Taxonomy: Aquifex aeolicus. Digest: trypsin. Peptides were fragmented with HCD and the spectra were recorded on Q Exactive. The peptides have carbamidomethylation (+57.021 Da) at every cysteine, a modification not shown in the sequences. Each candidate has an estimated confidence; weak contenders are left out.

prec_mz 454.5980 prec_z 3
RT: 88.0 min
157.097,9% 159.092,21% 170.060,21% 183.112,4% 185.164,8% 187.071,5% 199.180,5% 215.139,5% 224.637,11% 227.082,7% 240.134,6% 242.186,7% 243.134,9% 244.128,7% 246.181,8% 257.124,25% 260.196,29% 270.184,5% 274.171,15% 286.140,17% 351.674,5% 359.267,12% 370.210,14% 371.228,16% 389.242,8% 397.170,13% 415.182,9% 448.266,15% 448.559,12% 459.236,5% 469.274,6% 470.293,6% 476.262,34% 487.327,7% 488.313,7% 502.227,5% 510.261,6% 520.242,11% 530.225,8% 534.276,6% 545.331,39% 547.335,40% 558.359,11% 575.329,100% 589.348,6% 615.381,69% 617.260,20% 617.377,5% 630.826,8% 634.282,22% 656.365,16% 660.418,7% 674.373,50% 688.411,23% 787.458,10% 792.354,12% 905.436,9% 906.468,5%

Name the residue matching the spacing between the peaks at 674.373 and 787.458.
With a residue mass of 113.084, leucine or isoleucine (L/I) matches the gap of 113.085.

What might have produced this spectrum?
#1 YRGVVIEGVEIK - 99%

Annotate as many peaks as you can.
242.186 is y2-18 | 260.196 is y2 | 286.140 is int. EGV | 371.228 is y3-18 | 389.242 is y3 | 415.182 is int. EGVE | 448.266 is a4 | 459.236 is b4-17 | 470.293 is y4-18 | 476.262 is b4 | 488.313 is y4 | 545.331 is y5 | 547.335 is a5 | 575.329 is b5 | 656.365 is y6-18 | 660.418 is a6 | 674.373 is y6 | 688.411 is b6 | 787.458 is y7
Probable second peptide in the scan: DKFENIGAQLVK (3+, m/z 454.59): 244.128 is b2 | 246.181 is y2 | 359.267 is y3 | 487.327 is y4 | 520.242 is b4 | 558.359 is y5 | 615.381 is y6 | 634.282 is b5